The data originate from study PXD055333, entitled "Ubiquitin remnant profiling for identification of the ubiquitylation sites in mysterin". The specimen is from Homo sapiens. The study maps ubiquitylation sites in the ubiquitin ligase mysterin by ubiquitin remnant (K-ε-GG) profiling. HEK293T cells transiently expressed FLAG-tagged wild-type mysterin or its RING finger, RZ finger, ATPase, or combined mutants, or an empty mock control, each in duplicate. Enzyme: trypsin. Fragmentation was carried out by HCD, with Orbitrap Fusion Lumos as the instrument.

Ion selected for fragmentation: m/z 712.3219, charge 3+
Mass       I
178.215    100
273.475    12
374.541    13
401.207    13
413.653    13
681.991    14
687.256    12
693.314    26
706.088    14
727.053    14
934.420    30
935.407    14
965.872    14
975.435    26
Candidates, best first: {"ANPYK(+114.04)HFNDPGSPC(+57.02)FNR": 0.60, "anything else": 0.40}
Annotation: 934.420 [y8+], 693.314 [y5+], 975.435 [y15++]